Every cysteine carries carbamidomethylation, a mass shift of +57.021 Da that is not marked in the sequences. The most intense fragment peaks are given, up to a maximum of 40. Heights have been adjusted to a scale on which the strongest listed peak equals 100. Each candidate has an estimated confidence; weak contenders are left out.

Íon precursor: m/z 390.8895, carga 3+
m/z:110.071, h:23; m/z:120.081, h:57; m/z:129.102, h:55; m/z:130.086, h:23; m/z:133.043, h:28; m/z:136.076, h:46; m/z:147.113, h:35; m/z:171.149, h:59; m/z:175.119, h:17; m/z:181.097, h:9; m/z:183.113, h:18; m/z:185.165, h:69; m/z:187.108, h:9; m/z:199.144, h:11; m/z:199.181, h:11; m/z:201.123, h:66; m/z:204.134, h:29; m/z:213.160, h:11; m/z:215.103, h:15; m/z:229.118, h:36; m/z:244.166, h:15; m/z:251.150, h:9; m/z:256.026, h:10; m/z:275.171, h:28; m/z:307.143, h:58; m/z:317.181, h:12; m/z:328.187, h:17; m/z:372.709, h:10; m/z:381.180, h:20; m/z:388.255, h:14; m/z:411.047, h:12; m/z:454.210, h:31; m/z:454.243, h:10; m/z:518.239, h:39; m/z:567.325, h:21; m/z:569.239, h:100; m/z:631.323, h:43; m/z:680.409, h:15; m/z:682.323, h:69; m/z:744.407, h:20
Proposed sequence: VVDLIIHM[+15.9949]SK
Probability: 0.99
Mods: oxidation on M8
Chemical formula: C52H91N13O15S
Calculated monoisotopic mass: 1169.6478 Da
Intensity explained: 35%
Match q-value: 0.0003
Neutral mass: 1169.647 Da
Stretches of unproven order: D3-L4, M8-S9
Ions assigned: y1+ +K at 147.113 | y3+ +M[+15.9949]S at 381.180 | y4+ +H at 518.239 | y5+ +I at 631.323 | y6+ +I at 744.407 | y6++ at 372.709 | b2+ +VV at 199.144 | y1-H2O+ at 129.102 | y1-NH3+ at 130.086 | y3-CH4SO+ at 317.181 | y4-CH4SO+ at 454.243 | y5-CH4SO+ at 567.325 | y6-CH4SO+ at 680.409 | a2+ at 171.149 | int VDL at 328.187 | immonium H at 110.071

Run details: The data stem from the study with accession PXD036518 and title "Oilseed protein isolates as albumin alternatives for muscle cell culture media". Sample details: organism: Brassica napus; material: rapeseed protein isolate; extract: alkaline extraction, acid precipitation, soluble at pH 7.2, ultrafiltration 3 kDa. The proteins were cleaved with trypsin. Mass spectrometer: Orbitrap Exploris 480. Fragmentation method: HCD.